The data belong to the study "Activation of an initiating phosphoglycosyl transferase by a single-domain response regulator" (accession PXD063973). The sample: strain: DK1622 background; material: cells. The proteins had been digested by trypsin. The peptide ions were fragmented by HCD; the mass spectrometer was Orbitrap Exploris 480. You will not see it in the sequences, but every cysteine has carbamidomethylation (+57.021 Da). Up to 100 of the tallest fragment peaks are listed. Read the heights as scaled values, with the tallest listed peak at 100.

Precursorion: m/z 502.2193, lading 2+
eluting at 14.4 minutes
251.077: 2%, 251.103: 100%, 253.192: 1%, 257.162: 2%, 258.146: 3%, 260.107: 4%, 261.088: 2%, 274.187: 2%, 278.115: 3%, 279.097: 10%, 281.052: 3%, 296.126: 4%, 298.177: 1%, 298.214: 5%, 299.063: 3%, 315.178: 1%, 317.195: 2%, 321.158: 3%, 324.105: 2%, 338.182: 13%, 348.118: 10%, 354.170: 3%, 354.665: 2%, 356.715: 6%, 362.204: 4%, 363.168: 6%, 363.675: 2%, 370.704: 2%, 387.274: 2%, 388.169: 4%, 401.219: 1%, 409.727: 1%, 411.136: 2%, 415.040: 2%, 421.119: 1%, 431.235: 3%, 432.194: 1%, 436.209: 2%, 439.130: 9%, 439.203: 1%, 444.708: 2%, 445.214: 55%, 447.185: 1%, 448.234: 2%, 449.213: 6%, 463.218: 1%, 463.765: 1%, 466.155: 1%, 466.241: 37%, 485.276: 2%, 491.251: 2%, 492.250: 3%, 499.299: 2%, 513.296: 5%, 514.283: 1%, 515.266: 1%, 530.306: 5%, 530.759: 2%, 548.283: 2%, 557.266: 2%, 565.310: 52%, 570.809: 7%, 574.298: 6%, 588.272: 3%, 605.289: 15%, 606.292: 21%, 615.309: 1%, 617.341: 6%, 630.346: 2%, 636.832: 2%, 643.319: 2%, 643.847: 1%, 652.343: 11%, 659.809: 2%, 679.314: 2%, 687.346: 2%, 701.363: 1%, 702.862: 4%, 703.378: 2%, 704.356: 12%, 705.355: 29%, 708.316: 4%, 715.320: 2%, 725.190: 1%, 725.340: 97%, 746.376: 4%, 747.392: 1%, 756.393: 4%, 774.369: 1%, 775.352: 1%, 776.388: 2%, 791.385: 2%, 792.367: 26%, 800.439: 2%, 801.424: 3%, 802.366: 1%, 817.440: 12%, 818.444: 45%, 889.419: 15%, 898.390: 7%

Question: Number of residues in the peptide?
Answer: Number of residues: 7.

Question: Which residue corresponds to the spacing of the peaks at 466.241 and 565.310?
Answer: They sit 99.069 apart, and that matches valine (V) (residue mass 99.068).

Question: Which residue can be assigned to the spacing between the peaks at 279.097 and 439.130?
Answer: The residue matching the gap of 160.033 is cysteine (C) with carbamidomethylation, residue mass 160.031.

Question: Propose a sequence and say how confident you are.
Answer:
1) DYCVQYR: almost certain, 99%

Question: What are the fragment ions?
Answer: 251.103 a2; 260.107 internal CV; 261.088 b2-H2O; 279.097 b2; 321.158 y2-NH3; 338.182 y2; 411.136 a3; 421.119 b3-H2O; 439.130 b3; 444.708 y6++; 448.234 y3-H2O; 449.213 y3-NH3; 466.241 y3; 548.283 y4-NH3; 565.310 y4; 708.316 y5-NH3; 725.340 y5
Likely co-fragmented peptide: IPSMQEAAR (2+), giving 298.177 b3; 317.195 y3; 574.298 y5; 792.367 y7; 889.419 y8